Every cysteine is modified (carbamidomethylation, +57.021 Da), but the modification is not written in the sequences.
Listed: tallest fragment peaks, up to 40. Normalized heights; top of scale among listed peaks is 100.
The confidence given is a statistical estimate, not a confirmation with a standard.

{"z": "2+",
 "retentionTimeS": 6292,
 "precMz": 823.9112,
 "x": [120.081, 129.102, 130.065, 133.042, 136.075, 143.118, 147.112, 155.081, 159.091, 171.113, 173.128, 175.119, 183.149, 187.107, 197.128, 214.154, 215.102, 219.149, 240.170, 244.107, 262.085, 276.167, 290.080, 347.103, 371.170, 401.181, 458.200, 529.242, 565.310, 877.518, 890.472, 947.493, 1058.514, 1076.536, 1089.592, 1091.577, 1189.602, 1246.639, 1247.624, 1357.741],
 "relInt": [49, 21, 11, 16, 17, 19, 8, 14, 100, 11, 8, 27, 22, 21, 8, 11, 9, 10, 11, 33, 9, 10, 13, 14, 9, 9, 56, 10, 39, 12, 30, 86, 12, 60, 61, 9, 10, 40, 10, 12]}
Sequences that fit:
1. DVWGIEGPIDAAFTR - 99%
Modifications: none
Molecular formula: C75H111N19O23
Backbone bonds with an ion: 9 of 14
From protein: Vitronectin (VTN, P04004)
Taxon: Homo sapiens
Neutral mass: 1645.808 Da
Order taken from the database: D1-V2, P8-D10, A11-F13
Matched peaks: 175.119 is y1; 276.167 is y2; 565.310 is y5; 890.472 is y8; 947.493 is y9; 1076.536 is y10; 1246.639 is y12; 215.102 is b2; 401.181 is b3; 458.200 is b4; 187.107 is a2; 143.118 is GI-CO internal; 155.081 is GP internal; 171.113 is GI internal; 244.107 is WG internal; 120.081 is imm(F); 159.091 is imm(W)

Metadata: Organisms in this study: Mycobacterium tuberculosis and Homo sapiens. Conditions of this sample: extract: FASP tryptic digest. The sample was digested using trypsin. The instrument in this experiment was Q Exactive; ions were fragmented by HCD.